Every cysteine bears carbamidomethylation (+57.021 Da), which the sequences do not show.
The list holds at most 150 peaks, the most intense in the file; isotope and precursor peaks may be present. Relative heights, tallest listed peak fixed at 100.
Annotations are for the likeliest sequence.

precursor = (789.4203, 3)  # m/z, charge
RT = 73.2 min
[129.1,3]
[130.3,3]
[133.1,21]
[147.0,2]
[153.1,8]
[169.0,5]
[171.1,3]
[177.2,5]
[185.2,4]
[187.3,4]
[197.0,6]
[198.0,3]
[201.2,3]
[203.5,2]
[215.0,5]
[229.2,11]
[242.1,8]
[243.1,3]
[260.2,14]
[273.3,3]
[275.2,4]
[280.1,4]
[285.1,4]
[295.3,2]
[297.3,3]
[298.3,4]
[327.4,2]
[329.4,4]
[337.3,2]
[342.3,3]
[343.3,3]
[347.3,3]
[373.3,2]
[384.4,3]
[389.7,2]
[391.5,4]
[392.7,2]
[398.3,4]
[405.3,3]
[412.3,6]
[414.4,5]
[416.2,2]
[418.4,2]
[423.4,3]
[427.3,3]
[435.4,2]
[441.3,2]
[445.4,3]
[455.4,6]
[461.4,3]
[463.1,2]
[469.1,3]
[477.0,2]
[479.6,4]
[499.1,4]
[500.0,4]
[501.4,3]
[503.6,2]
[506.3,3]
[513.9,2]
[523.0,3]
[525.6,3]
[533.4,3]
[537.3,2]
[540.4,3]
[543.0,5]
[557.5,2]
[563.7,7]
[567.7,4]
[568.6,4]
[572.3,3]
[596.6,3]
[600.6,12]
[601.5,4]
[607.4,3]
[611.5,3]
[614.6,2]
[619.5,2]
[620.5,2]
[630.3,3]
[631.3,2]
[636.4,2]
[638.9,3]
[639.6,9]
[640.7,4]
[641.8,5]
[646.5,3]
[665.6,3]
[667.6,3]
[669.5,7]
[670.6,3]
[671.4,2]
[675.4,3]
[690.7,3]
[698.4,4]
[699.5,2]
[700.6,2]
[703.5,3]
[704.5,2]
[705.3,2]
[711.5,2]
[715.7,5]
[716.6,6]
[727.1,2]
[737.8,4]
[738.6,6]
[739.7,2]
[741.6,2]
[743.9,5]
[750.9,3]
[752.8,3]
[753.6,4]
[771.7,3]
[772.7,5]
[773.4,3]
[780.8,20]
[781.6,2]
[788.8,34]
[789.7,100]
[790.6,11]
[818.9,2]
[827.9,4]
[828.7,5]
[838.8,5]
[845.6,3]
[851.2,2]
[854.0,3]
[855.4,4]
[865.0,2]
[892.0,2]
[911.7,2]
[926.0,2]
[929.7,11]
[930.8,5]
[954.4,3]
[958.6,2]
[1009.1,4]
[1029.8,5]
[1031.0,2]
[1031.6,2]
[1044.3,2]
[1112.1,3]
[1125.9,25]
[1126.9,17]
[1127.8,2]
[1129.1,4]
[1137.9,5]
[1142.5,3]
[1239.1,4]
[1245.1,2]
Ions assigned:
600.6: y5
828.7: y7 +LD
929.7: y8 +T
1125.9: y10 +PV
563.7: y10 2+
260.2: b3 +DSG
703.5: b8
845.6: b10 +AA
958.6: b11 +I
384.4: y3-H2O
911.7: y8-H2O
373.3: b4-H2O
601.5: y5 isotope
930.8: y8 isotope
1126.9: y10 isotope
Possible peptides:
* DSGMPSGAAAIAVLPVTLDTPLNR 0.99
Error: +3.3 ppm
Matched intensity: 16%
Cleavages seen: 8 of 23
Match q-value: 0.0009
Stretches of unproven order: D1-G3, M4-A8, A12-L14, P15-V16, L18-D19, T20-R24

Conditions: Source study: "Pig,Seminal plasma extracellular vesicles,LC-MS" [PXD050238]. Sample species: Sus scrofa domesticus. Sample details: strain: Yorkshire; material: seminal plasma extracellular vesicles; extract: ultracentrifugation-isolated vesicles, urea lysis, FASP trypsin digest. Proteins were proteolysed with trypsin. For these measurements the instrument was Orbitrap Fusion and fragmentation was done by HCD. MS2 resolution: low (0.5 m/z tolerance).